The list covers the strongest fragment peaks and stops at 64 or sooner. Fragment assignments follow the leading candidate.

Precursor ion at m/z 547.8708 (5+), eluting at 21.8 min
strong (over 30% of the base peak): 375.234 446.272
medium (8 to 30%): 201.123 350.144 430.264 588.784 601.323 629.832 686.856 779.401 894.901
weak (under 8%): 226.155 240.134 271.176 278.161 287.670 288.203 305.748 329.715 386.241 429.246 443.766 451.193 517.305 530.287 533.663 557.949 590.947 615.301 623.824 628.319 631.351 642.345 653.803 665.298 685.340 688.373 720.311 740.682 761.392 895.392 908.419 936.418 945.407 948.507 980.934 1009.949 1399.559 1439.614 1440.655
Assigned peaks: 288.203 [y2]; 375.234 [y3]; 446.272 [y4]; 517.305 [y5]; 287.670 [y6 2+]; 631.351 [y7]; 688.373 [y8]; 601.323 [y12 2+]; 629.832 [y13 2+]; 686.856 [y14 2+]; 201.123 [b2]; 430.264 [b4]; 642.345 [b6]; 779.401 [b7]; 588.784 [b11 2+]; 271.176 [y2-NH3]; 429.246 [y4-NH3]; 761.392 [b7-H2O]; 350.144 [int(PDH)]; 451.193 [int(TPDH)]; 628.319 [int(PRPYGG)]
Interpretation: SLKTPDHPEGNEGNGPRPYGGGAASLR at M+1
Match confidence: fairly confident
Modified residues: none
Theoretical neutral mass: 2733.3219 Da
Bonds covered: 15 of 26
From protein: Pyrin (MEFV, O15553)
Taxon: Homo sapiens
Observed mass: 2734.318 Da (M+1 peak)

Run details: Sample from Homo sapiens. Sample details: clinical group: rheumatoid arthritis; material: CD14+ monocytes; method: LC-MS/MS Q Exactive. The peptides come from proteins digested with trypsin. MS2 fragmentation method: HCD.